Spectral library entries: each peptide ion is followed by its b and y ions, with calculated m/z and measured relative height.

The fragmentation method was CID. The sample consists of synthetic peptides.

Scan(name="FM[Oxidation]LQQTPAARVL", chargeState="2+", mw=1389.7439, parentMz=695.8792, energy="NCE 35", ms2=[
    (231.170, 2, "y2"),
    (295.111, 13, "b2"),
    (364.227, 2, "y7++"),
    (387.271, 17, "y3"),
    (408.195, 8, "b3"),
    (458.309, 13, "y4"),
    (492.285, 2, "y9++"),
    (529.346, 7, "y5"),
    (536.254, 17, "b4"),
    (548.827, 7, "y10++"),
    (580.798, 27, "b10++"),
    (622.345, 25, "y11++"),
    (626.398, 77, "y6"),
    (630.332, 100, "b11++"),
    (664.312, 76, "b5"),
    (727.446, 31, "y7"),
    (765.360, 25, "b6"),
    (855.505, 25, "y8"),
    (862.413, 2, "b7"),
    (933.450, 6, "b8"),
    (983.563, 18, "y9"),
    (1004.487, 13, "b9"),
    (1096.647, 30, "y10"),
    (1160.588, 5, "b10")
])

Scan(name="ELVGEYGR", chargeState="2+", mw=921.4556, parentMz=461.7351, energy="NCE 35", ms2=[
    (175.119, 2, "y1"),
    (232.140, 19, "y2"),
    (243.134, 14, "b2"),
    (262.627, 1, "y4++"),
    (291.138, 1, "y5++"),
    (340.672, 61, "y6++"),
    (342.202, 12, "b3"),
    (395.204, 87, "y3"),
    (397.214, 3, "y7++"),
    (399.224, 6, "b4"),
    (524.246, 15, "y4"),
    (528.266, 6, "b5"),
    (581.268, 100, "y5"),
    (680.336, 32, "y6"),
    (691.330, 1, "b6"),
    (748.351, 1, "b7"),
    (793.420, 1, "y7")
])

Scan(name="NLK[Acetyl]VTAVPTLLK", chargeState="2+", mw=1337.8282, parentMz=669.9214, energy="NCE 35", ms2=[
    (228.134, 2, "b2"),
    (260.197, 2, "y2"),
    (373.281, 1, "y3"),
    (398.240, 67, "b3"),
    (474.329, 1, "y4"),
    (497.308, 37, "b4"),
    (556.358, 51, "y10++"),
    (571.381, 48, "y5"),
    (598.356, 9, "b5"),
    (612.900, 8, "y11++"),
    (741.487, 21, "y7"),
    (768.461, 26, "b7"),
    (842.535, 100, "y8"),
    (941.603, 97, "y9"),
    (1079.646, 3, "b10"),
    (1111.708, 21, "y10"),
    (1192.730, 5, "b11")
])